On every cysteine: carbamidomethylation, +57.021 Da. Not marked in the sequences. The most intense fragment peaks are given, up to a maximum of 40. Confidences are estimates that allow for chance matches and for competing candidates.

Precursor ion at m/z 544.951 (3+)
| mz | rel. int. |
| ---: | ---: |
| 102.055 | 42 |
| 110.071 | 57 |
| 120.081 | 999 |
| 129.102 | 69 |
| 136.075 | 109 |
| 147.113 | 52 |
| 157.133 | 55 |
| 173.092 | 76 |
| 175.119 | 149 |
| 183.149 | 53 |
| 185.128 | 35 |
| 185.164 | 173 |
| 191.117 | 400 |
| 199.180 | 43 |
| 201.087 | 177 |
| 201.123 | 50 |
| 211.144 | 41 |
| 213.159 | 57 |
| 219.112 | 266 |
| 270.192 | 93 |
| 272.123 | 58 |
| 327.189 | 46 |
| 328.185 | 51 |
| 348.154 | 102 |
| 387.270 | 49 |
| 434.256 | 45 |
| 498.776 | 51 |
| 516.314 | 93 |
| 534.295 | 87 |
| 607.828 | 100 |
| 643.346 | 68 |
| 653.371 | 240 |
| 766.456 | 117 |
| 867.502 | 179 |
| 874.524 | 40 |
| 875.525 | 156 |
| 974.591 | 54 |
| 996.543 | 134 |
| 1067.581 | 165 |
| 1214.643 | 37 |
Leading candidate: FAEAFAETLHEIVR [near certain, 99%]
Mods: none | Elemental formula: C75H113N19O22 | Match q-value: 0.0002 | Precursor neutral mass: 1631.831 Da | Stretches of unproven order: F1-A2, I12-V13
Interpreted peaks: immonium E (102.055), immonium H (110.071), immonium F (120.081), int. AE-CO (173.092), y1 (175.119), int. IV-CO (185.164), a2 (191.117), int. AE (201.087), int. IV (213.159), b2 (219.112), int. AEA (272.123), y5²⁺ (327.189), b3 (348.154), y3 (387.270), y7²⁺ (434.256), y8²⁺ (498.776), y4 (516.314), y9²⁺ (534.295), y10²⁺ (607.828), y11²⁺ (643.346), y5 (653.371), y6 (766.456), y7 (867.502), y8 (996.543), y9 (1067.581), y10 (1214.643)

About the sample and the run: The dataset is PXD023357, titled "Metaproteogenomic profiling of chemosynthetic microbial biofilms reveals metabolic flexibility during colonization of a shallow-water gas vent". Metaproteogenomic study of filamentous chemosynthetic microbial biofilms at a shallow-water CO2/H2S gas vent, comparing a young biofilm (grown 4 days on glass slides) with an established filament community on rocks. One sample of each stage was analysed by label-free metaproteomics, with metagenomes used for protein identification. Proteins extracted in Laemmli buffer with DTT, sonication, 95 °C, then urea; SDS-PAGE in-gel tryptic digest; label-free nanoLC-MS/MS on C18 with Q Exactive HF, data-dependent top-20 HCD; X!Tandem search against metagenomes. The sample: organism: microbial mat metagenome (Epsilon- and Gammaproteobacteria); material: filamentous microbial biofilm; setting: shallow-water marine gas vent, about 3 m depth; extract: total protein, Laemmli buffer and urea, in-gel trypsin digest; method: label-free nanoLC-MS/MS, C18, Q Exactive HF, data-dependent acquisition. Digestion of the proteins employed trypsin.